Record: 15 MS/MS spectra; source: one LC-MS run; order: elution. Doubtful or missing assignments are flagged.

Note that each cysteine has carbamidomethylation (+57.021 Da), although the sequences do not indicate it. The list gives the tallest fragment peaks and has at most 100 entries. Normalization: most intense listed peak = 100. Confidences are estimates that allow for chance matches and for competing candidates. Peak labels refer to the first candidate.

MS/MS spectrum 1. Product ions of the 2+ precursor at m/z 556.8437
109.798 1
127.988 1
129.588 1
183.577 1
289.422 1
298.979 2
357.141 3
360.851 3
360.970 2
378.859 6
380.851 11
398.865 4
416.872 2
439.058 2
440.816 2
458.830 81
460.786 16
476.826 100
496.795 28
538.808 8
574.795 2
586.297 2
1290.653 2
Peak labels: no assignments
Best match: unknown

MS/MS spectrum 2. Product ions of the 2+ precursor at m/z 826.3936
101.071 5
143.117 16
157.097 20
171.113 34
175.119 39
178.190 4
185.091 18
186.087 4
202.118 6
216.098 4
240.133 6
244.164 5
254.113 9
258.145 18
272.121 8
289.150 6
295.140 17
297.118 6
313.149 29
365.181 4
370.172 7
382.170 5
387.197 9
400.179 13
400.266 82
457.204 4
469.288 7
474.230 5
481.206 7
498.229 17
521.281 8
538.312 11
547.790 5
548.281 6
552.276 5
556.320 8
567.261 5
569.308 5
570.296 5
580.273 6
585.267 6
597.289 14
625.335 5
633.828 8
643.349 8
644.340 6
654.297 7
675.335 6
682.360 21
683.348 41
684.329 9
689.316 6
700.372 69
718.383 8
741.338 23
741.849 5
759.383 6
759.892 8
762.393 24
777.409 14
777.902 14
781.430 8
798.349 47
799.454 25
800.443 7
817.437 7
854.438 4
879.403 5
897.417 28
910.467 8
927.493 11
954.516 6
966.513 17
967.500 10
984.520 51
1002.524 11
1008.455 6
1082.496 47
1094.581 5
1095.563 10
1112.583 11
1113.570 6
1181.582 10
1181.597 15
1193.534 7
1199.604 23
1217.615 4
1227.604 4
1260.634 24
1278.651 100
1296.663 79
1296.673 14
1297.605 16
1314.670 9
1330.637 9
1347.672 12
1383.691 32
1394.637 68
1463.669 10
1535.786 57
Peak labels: no assignments
Best match: unassigned

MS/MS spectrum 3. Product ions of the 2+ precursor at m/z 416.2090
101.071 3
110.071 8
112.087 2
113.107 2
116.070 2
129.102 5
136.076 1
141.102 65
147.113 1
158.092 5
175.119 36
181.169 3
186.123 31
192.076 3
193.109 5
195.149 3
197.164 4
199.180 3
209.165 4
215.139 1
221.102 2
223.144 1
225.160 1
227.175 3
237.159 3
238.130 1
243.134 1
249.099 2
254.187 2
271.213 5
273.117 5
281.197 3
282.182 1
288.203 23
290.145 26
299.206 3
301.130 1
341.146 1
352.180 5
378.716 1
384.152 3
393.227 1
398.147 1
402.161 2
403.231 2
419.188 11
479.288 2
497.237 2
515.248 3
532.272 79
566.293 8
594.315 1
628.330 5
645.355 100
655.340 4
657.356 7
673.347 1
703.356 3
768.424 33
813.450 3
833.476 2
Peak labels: no assignments
Best match: unknown

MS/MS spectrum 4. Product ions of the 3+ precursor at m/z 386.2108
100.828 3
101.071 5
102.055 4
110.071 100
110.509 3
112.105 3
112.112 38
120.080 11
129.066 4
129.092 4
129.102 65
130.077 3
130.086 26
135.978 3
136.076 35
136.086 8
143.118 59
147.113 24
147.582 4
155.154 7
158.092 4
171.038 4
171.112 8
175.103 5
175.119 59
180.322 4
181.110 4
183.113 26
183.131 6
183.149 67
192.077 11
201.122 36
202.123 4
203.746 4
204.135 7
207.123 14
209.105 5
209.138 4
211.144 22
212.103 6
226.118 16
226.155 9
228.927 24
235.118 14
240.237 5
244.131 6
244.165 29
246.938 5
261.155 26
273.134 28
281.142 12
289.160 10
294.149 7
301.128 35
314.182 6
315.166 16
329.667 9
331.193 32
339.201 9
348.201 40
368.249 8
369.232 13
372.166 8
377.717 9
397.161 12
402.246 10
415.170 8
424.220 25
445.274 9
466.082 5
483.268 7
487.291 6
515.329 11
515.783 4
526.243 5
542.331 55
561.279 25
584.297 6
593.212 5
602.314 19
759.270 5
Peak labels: no assignments
Best match: not identified

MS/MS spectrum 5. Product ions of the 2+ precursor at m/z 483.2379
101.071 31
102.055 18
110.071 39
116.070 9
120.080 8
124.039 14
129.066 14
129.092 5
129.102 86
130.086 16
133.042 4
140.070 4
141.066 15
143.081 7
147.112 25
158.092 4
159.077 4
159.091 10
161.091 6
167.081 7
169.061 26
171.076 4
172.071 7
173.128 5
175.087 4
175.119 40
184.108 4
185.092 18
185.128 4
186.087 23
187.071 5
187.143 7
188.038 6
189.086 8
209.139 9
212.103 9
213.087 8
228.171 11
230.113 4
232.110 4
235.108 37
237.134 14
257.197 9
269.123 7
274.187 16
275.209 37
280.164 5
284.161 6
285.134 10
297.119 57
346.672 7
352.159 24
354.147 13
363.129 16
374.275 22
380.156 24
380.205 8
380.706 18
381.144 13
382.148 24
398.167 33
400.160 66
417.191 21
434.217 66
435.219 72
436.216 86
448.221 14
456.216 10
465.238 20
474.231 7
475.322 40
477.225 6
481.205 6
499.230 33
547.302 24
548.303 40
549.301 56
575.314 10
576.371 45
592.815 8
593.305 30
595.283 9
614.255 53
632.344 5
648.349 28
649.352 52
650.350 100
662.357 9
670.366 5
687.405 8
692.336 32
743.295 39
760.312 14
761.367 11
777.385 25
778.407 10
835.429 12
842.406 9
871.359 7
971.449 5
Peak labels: no assignments
Best match: unidentified

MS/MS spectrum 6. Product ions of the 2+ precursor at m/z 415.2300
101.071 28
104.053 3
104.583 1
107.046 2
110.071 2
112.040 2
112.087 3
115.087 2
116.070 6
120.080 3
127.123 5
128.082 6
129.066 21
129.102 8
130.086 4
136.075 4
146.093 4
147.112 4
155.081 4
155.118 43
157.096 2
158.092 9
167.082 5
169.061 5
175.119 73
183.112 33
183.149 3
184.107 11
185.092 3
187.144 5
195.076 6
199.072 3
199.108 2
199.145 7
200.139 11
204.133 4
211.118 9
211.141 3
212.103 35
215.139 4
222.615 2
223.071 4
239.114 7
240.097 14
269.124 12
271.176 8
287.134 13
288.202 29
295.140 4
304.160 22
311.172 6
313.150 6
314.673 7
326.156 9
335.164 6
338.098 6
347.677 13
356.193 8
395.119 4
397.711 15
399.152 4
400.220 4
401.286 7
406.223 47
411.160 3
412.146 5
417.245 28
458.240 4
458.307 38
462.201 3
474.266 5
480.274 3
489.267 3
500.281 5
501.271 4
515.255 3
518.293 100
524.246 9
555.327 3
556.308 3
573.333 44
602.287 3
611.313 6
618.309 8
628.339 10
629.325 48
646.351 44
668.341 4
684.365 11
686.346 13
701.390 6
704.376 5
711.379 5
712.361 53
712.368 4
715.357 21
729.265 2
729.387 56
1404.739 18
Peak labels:
175.12 y1
288.20 y2
401.29 y3
458.31 y4
573.33 y5
701.39 y6
158.09 y1-NH3
271.18 y2-NH3
555.33 y5-H2O
556.31 y5-NH3
684.37 y6-NH3
239.11 b2-H2O
240.10 b2-NH3
411.16 b4-H2O
412.15 b4-NH3
524.25 b5-H2O
101.07 a1
406.22 prec-H2O^2
112.09 R-NH3 immonium
Best match: QQDGLLR
Match probability: 0.99
Chemical formula: C34H60N12O12
Theoretical neutral mass: 828.4454 Da
Precursor error: +0.1 ppm
Matched intensity: 29%
Bond coverage: 6 of 6

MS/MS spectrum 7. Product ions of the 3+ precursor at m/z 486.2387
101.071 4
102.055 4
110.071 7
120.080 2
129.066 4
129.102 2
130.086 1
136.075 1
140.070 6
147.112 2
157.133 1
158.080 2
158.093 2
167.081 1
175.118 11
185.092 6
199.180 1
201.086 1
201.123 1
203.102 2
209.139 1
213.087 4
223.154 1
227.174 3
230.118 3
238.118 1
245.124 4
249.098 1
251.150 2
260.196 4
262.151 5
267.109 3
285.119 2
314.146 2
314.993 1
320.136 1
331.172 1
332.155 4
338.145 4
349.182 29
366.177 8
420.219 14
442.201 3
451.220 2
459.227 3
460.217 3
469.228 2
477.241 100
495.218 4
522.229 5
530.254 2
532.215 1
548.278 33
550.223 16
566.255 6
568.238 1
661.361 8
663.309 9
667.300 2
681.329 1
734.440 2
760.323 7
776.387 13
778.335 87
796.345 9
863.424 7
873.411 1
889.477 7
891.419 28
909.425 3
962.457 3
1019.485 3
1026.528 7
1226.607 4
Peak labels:
175.12 y1
262.15 y2
349.18 y3
420.22 y4
477.24 y5
548.28 y6
661.36 y7
776.39 y8
889.48 y9
1026.53 y10
1226.61 y12
568.24 b5
796.35 b7
909.43 b8
158.09 y1-NH3
245.12 y2-NH3
331.17 y3-H2O
332.16 y3-NH3
459.23 y5-H2O
460.22 y5-NH3
230.12 y5-H2O^2
213.09 b2-H2O
550.22 b5-H2O
663.31 b6-H2O
778.34 b7-H2O
891.42 b8-H2O
962.46 b9-H2O
1019.49 b10-H2O
102.06 a1
203.10 a2
101.07 AG-CO internal
129.07 AG internal
201.09 AE internal
223.15 HL-CO internal
249.10 EH-H2O internal
251.15 HL internal
267.11 EH internal
320.14 AEH-H2O internal
338.15 AEH internal
366.18 HLD internal
495.22 EHLD internal
110.07 H immonium
Best match: ETAEHLDLAGASSR
Match probability: 0.90
Chemical formula: C59H97N19O24
Theoretical neutral mass: 1455.6954 Da
Precursor error: -0.8 ppm
Matched intensity: 85%
Bond coverage: 11 of 13

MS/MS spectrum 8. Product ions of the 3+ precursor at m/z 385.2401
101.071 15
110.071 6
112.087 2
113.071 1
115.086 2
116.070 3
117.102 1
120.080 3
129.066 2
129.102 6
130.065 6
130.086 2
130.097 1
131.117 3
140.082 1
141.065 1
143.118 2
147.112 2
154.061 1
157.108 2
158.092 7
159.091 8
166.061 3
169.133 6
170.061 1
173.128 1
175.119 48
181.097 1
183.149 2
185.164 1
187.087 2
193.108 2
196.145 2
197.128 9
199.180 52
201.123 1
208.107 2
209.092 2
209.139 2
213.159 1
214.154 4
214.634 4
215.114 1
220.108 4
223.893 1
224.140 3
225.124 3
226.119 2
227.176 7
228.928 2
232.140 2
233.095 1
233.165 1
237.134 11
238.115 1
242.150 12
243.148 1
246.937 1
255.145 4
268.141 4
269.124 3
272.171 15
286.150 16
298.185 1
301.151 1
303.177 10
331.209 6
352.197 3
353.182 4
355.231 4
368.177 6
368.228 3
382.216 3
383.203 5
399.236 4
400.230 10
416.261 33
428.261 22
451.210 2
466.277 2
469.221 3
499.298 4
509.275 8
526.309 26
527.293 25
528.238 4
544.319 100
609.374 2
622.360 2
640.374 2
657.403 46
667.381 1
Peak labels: no assignments
Best match: unassigned

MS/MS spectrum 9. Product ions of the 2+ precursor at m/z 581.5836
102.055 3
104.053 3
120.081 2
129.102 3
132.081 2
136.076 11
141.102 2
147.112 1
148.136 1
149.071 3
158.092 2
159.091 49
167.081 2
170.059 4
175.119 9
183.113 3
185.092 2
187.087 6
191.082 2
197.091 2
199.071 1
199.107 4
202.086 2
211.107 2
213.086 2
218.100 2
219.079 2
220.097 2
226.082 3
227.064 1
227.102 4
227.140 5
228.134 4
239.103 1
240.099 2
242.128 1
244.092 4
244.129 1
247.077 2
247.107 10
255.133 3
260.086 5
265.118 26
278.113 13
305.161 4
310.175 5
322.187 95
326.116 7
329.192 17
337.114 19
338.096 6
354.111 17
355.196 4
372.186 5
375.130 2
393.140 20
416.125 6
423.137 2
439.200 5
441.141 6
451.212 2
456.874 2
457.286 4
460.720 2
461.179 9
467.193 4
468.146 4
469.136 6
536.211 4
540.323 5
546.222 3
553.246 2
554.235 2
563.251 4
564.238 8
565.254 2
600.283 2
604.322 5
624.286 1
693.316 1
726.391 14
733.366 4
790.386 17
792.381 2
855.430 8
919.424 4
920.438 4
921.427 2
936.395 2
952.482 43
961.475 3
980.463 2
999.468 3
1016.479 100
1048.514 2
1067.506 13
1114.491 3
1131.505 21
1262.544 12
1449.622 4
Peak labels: no assignments
Best match: unknown

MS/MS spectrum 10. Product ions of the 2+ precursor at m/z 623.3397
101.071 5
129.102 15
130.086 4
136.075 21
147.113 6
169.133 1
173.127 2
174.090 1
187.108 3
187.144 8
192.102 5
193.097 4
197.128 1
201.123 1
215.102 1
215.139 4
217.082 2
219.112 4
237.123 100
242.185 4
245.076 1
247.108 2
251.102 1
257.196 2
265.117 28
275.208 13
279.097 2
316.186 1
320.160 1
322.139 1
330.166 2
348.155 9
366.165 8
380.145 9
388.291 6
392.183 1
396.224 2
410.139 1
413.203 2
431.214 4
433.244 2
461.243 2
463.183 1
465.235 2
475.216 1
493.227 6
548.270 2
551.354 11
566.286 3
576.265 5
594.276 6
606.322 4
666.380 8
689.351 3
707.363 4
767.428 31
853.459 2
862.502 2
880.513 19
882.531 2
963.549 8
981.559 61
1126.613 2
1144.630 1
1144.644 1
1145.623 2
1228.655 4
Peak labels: no assignments
Best match: unknown

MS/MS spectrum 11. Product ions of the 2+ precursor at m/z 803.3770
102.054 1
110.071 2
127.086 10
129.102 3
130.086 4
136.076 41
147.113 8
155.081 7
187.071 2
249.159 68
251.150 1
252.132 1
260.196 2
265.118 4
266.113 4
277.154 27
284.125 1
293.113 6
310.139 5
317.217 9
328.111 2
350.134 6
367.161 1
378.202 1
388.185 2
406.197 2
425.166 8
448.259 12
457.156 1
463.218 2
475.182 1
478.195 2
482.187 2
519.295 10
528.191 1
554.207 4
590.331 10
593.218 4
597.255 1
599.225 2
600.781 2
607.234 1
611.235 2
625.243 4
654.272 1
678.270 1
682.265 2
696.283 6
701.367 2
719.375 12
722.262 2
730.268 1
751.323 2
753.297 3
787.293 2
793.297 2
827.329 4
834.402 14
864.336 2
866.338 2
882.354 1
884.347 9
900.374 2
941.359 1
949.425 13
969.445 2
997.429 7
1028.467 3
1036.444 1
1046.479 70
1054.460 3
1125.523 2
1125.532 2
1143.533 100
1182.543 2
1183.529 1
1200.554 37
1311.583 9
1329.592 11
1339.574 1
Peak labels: no assignments
Best match: not identified

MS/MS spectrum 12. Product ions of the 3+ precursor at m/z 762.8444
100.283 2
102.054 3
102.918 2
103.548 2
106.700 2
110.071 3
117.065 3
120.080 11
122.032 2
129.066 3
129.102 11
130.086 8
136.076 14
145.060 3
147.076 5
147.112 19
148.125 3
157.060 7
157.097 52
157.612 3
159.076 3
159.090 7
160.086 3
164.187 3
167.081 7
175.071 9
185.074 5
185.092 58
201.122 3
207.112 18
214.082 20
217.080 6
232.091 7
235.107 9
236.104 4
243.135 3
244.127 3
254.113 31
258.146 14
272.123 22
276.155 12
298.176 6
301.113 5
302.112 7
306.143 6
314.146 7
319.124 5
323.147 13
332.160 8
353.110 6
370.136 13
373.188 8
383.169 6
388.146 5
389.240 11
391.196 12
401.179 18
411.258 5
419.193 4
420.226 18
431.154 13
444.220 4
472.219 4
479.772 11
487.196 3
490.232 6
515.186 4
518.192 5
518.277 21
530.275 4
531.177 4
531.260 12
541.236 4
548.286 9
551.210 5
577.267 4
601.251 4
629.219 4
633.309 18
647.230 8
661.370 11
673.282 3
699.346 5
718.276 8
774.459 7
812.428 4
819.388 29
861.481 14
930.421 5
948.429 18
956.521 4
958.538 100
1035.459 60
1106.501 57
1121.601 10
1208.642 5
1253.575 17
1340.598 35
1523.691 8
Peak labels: no assignments
Best match: no confident match
Several fragments fit a peptide of similar m/z: SPSFASEWDEIEK, charge 2, m/z 762.84; its peaks: y1 147.11, b2 185.09, b3 272.12, y2 276.16, y3 389.24, b4 419.19, b5 490.23, y5 633.31, y6 819.39, y7 948.43, y8 1035.46, y9 1106.50, y10 1253.58, y11 1340.60

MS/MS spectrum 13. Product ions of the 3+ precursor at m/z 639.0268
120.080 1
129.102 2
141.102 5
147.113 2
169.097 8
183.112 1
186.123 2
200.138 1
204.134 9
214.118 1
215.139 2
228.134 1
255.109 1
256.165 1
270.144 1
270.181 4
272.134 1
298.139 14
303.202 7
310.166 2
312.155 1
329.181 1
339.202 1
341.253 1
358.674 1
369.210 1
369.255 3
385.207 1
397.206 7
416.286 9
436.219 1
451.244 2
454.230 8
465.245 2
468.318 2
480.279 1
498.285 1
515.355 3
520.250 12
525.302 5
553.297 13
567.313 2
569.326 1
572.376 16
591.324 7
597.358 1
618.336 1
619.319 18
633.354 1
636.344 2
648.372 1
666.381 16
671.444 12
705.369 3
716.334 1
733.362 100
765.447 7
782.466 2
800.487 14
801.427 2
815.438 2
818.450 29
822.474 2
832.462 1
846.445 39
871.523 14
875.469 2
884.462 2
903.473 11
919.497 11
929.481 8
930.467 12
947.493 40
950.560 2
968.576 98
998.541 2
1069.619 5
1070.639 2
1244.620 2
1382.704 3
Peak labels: no assignments
Best match: no confident match

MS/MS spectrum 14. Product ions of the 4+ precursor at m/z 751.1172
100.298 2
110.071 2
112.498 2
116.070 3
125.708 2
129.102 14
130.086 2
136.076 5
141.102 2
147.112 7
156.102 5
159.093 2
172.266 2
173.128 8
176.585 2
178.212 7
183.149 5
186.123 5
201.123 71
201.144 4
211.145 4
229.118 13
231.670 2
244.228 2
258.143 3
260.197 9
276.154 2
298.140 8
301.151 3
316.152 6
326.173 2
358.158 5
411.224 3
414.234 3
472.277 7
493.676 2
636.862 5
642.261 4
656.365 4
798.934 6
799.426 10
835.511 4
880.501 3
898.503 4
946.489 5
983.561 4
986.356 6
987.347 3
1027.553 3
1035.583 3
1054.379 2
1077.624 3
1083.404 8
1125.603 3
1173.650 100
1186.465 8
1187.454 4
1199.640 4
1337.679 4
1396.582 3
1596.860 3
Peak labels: no assignments
Best match: no confident match
Several fragments fit a peptide of similar m/z: GKDIELPSTIYEALHLPDIK, charge 3, m/z 751.41; its peaks: y1 147.11, b2 186.12, y2 260.20, b3 301.15, b4 414.23, y4 472.28, b6 656.37, y9 1035.58, y14 1596.86

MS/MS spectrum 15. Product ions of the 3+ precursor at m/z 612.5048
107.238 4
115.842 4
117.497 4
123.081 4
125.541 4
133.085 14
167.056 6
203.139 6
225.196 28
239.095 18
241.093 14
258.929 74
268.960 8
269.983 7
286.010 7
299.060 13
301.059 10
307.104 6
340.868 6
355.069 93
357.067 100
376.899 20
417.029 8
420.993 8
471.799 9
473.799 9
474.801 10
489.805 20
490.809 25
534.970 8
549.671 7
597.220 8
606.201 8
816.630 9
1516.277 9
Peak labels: no assignments
Best match: no peptide assigned

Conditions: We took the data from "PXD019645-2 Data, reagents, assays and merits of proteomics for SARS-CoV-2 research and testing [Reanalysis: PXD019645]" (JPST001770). Digestion of the proteins employed trypsin. Tandem mass spectra were obtained on Orbitrap Fusion Lumos.